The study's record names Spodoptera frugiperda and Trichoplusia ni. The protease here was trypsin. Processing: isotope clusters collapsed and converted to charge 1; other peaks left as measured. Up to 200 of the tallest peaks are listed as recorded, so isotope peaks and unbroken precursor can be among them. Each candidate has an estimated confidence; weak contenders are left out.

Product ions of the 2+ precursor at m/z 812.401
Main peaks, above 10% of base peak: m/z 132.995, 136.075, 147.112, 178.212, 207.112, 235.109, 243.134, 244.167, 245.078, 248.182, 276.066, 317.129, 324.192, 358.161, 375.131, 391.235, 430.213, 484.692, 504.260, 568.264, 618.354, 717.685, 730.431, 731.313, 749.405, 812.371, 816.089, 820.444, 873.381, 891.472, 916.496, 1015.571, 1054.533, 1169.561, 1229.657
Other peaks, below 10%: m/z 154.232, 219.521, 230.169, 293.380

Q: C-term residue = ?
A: The residue is lysine (K).

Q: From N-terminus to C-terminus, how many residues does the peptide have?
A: 14 residues long.

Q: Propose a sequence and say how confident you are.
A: YAC[Carbamidomethyl]DVVDALIDEIK, 99%

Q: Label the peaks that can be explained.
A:
imm. Y	136.08
y1	147.11
a2	207.11
b2	235.11
internal IDE	358.16
internal C[Carbamidomethyl]DV	375.13
y4	504.26
y6	730.43
y8	916.50
y9	1015.57
y11	1229.66

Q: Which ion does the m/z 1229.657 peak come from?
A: You are looking at y11 at m/z 1229.657, which corresponds to the last 11 residues (DVVDALIDEIK), charge 1+.

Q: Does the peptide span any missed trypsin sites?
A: The peptide contains none.

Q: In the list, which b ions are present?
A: b2.

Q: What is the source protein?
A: Small ribosomal subunit protein mS29 (LOC113496668, A0A7E5VUE2, Trichoplusia ni), residues 211 to 224.